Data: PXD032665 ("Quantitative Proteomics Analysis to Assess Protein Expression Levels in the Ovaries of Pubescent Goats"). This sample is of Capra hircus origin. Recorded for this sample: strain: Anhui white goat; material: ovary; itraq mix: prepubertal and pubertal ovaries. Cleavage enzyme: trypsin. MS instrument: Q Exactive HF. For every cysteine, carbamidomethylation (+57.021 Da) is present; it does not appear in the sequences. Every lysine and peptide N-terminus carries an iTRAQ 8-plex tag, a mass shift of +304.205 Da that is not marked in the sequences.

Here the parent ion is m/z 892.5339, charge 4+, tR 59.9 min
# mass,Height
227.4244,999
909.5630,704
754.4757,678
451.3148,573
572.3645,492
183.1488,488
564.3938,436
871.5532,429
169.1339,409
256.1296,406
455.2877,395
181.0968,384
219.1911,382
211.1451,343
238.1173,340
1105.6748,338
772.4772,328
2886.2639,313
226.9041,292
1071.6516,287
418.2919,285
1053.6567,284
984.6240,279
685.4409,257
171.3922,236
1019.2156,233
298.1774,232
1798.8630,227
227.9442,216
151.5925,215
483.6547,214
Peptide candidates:
1. GPLLSVLSPTPLSSPLPGTLETPVPTFLK	0.90
Mods: only the fixed ones | Elemental formula: C153[13C]14H276N36[15N]2O46 | Calculated monoisotopic mass: 3566.0836 Da | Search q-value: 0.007 | Source protein: Nestin (NES, A0A452G757) | Protein's organism: Capra hircus | Peptide ends: one end was not made by the enzyme | Order not fixed by the main ion series: G1-L3, P9-T22, P23-V24, P25-F27
Fragment annotation:
mz,ion
451.3148,y1
455.2877,y5^2+
564.3938,y2
572.3645,b3
685.4409,b4
754.4757,b5-H2O
772.4772,b5
871.5532,b6
909.5630,y5
984.6240,b7
1053.6567,b8-H2O
1071.6516,b8
1105.6748,y7